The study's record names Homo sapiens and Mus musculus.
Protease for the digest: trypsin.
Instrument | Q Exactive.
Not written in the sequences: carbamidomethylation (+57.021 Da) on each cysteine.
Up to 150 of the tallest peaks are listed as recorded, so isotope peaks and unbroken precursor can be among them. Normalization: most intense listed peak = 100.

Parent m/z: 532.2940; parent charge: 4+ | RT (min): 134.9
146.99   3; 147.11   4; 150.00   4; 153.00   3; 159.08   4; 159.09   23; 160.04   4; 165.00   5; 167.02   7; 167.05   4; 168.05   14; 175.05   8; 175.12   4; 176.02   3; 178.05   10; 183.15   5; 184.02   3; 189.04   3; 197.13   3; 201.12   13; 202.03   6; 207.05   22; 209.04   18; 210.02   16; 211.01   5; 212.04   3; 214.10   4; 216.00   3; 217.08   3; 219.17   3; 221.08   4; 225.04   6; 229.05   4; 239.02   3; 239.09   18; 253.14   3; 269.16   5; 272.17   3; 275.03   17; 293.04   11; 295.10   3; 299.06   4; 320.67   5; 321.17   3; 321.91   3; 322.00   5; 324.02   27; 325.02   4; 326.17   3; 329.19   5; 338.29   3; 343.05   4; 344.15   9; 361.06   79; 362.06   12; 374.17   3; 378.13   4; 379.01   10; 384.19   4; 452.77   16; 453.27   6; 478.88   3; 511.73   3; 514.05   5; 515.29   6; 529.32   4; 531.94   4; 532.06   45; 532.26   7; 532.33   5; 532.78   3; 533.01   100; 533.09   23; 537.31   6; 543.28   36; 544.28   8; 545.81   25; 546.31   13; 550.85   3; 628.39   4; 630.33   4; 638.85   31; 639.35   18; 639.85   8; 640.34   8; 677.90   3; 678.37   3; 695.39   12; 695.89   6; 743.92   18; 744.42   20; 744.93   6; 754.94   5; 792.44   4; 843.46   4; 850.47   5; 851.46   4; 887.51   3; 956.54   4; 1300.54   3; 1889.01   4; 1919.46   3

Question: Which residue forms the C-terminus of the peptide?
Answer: R, that is, arginine.

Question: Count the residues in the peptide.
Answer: Peptide length = 17 residues.

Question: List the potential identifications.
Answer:
1. KEGDLPPLWWYIVTRPR	99%

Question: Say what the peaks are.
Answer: 159.09: Imm-W; 175.12: y1; 272.17: y2; 320.67: b6++; 321.17: b6++ 13C; 326.17: int. DLP; 452.77: y7++; 453.27: y7++ 13C; 529.32: y4; 543.28: b5; 544.28: b5 13C; 545.81: y8++; 546.31: y8++ 13C; 628.39: y5; 638.85: y9++; 639.35: y9++ 13C; 639.85: y9++ 13C2; 695.39: y10++; 695.89: y10++ 13C; 743.92: y11++; 744.42: y11++ 13C; 792.44: y12++; 850.47: b8; 851.46: b8 13C; 887.51: y7-NH3

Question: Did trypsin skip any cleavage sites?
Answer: Yes: after K1 (1 in all).

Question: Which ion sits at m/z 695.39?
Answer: The ion observed at m/z 695.39 is y10++. It represents the last 10 residues (LWWYIVTRPR), charge 2+.

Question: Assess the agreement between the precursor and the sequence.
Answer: Theoretical m/z 532.2941; mass error -0.2 ppm.

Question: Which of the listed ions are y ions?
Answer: y1, y2, y4, y5, y7, y8, y9, y10, y11 and y12.